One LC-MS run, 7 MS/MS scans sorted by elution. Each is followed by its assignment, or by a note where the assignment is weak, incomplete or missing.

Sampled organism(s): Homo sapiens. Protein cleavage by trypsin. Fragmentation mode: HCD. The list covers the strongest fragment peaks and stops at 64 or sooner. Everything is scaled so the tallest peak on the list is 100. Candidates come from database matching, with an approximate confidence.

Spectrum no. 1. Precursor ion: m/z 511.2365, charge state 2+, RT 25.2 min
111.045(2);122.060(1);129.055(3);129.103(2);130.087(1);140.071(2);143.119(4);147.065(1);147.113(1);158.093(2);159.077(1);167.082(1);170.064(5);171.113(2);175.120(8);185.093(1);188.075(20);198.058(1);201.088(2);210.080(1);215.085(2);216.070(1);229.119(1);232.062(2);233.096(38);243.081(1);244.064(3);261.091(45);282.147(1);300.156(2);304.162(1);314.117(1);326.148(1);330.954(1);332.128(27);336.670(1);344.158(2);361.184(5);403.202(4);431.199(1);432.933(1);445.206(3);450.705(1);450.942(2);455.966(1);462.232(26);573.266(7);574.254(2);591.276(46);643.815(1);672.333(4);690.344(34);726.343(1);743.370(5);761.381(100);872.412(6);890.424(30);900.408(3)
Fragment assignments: y1 175.120, y2 304.162, y3 361.184, y4 462.232, y5 591.276, y6 690.344, y7 761.381, y8 890.424, b2 261.091, b3 332.128, b4 431.199, y1-NH3 158.093, y3-NH3 344.158, y4-NH3 445.206, y5-H2O 573.266, y5-NH3 574.254, y6-H2O 672.333, y6-H2O 2+ 336.670, y7-H2O 743.370, y8-H2O 872.412, b2-H2O 243.081, b3-H2O 314.117, a2 233.096, a4 403.202, internal AV-CO 143.119, internal TG 159.077, internal AV 171.113, internal EA 201.088, internal VE 229.119, internal EAV-H2O 282.147, internal EAV 300.156
Peptide: MEAVETGER (99%)

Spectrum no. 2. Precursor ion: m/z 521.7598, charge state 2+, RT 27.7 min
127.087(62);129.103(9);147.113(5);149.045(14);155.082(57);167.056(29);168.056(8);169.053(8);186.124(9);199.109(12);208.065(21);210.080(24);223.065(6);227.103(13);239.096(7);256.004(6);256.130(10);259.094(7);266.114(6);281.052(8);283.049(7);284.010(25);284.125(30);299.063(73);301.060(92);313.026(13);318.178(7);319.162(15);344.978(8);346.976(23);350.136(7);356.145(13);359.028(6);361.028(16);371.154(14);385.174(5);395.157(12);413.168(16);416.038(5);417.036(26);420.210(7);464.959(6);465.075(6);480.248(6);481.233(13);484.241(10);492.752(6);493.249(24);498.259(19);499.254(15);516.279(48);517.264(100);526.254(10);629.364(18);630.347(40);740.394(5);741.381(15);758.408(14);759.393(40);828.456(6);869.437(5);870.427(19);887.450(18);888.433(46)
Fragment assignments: y1 147.113, y3 319.162, y4 420.210, y5 517.264, y6 630.347, y7 759.393, y8 888.433, y9 2+ 493.249, b2 155.082, b3 284.125, b4 413.168, b5 526.254, y1-H2O 129.103, y5-H2O 499.254, y7-H2O 741.381, y8-H2O 870.427, y9-H2O 2+ 484.241, b3-H2O 266.114, b4-H2O 395.157, a2 127.087, a3 256.130, a4 385.174, a5 498.259, internal PT 199.109, internal PE 227.103, internal EE 259.094, internal PEE 356.145
Peptide: GPEELPTGN[Deamidated]K (99%)

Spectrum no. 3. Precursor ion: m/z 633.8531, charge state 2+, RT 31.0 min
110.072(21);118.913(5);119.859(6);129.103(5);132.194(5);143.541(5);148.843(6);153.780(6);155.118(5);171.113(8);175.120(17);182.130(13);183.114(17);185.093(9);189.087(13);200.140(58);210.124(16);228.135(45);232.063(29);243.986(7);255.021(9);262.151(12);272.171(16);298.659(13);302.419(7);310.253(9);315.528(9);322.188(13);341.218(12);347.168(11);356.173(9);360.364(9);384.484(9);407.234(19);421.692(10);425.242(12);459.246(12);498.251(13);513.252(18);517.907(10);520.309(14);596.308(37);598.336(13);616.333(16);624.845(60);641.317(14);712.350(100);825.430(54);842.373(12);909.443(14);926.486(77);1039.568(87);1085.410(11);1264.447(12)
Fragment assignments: y1 175.120, y2 262.151, y4 513.252, y5 641.317, y6 712.350, y7 825.430, y8 926.486, y9 1039.568, b2 228.135, b3 341.218, y8-NH3 909.443, b2-H2O 210.124, b4-NH3 425.242, a2 200.140, p-H2O 2+ 624.845, immonium H 110.072
Peptide: QVLTLAQNHSR (99%)

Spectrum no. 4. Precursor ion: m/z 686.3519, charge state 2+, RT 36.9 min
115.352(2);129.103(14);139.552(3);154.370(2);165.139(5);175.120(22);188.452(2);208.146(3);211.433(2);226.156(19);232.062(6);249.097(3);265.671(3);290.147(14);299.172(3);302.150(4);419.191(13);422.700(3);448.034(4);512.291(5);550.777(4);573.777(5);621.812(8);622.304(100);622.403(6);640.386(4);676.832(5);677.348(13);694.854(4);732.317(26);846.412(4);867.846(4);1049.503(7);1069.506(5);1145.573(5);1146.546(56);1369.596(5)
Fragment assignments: y1 175.120, y2 290.147, y3 419.191, y6 732.317, y9 1049.503, y10 1146.546, y10 2+ 573.777, y11 2+ 622.304, b2 226.156, b6 640.386, b2-H2O 208.146, p-H2O 2+ 677.348, internal PGF 302.150, internal PPGFL 512.291
Peptide: KPPGFLPTN[Deamidated]EDR (99%)

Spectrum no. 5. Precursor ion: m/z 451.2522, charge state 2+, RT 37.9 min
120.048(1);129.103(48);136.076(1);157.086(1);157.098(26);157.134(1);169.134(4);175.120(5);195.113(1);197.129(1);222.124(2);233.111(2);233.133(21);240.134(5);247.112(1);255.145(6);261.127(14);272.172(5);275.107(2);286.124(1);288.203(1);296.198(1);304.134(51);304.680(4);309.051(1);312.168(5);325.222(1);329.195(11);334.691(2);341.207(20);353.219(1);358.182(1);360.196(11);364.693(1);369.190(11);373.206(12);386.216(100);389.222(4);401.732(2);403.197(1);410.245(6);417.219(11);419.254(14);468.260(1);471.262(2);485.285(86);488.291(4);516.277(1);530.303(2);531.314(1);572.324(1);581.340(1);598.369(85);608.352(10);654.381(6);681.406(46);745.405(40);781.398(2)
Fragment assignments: y1 175.120, y2 272.172, y3 329.195, y4 386.216, y5 485.285, y6 598.369, y7 745.405, y7 2+ 373.206, b2 157.098, b3 304.134, b4 417.219, y2-NH3 255.145, y3-NH3 312.168, y4-NH3 369.190, y5-NH3 468.260, y6-NH3 581.340, y7-CH4SO 681.406, y7-CH4SO 2+ 341.207, y7-NH3 2+ 364.693, b3-CH4SO 240.134, b3-H2O 286.124, b4-CH4SO 353.219, a2 129.103, a4 389.222, p-CH4SO 2+ 419.254, internal M[Oxidation]L-CO 233.133, internal VM[Oxidation] 247.112, internal M[Oxidation]L 261.127, internal VM[Oxidation]L 360.196
Peptide: GVM[Oxidation]LVGGPR (99%)

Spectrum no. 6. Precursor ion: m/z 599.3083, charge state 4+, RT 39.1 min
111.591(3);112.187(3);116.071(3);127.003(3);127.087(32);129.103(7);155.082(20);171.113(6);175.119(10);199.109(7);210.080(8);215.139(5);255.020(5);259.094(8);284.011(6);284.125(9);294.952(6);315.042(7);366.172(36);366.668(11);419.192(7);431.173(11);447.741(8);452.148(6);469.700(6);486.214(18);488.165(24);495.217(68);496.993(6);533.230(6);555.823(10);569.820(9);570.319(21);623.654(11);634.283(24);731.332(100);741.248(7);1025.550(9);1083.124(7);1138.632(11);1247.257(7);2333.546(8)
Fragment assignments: y1 175.119, y3 419.192, y4 533.230, y5 634.283, y6 731.332, y6 2+ 366.172, y17 3+ 623.654, b2 155.082, b3 284.125, a2 127.087, internal PT-CO 171.113, internal PT 199.109, internal EE 259.094
Peptide: GPEELPTGN[Deamidated]KKPPGFLPTNEDR (80%); GPEELPTGNKKPPGFLPTNEDR isolated at M+1 (10%)

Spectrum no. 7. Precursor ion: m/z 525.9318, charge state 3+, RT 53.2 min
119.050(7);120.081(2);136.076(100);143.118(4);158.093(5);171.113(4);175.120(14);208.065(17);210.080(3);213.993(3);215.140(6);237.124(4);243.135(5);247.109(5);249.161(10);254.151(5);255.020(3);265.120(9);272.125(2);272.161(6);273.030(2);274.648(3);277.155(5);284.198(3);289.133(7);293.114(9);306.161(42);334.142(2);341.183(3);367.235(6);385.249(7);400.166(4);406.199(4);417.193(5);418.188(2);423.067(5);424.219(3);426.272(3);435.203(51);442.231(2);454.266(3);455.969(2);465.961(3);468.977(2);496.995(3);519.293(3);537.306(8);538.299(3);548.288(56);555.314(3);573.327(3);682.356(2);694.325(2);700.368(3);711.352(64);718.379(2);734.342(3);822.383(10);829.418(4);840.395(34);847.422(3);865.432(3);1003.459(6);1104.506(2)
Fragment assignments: y1 175.120, y2 306.161, y3 435.203, y4 548.288, y4 2+ 274.648, y5 711.352, y6 840.395, y7 1003.459, y8 1104.506, b2 171.113, b3 284.198, b4 385.249, b6 573.327, b8 865.432, y1-NH3 158.093, y2-NH3 289.133, y3-H2O 417.193, y5-NH3 694.325, y6-H2O 822.383, b4-H2O 367.235, b5-H2O 454.266, b6-H2O 555.314, b7-H2O 718.379, b8-H2O 847.422, a2 143.118, internal LT 215.140, internal TY-CO 237.124, internal LE 243.135, internal TY-H2O 247.109, internal YL-CO 249.161, internal GLT-H2O 254.151, internal TY 265.120, internal GLT 272.161, internal YL 277.155, internal YE 293.114, internal EYL 406.199, immonium Y 136.076
Peptide: LGLTSTYEYLEMR (99%)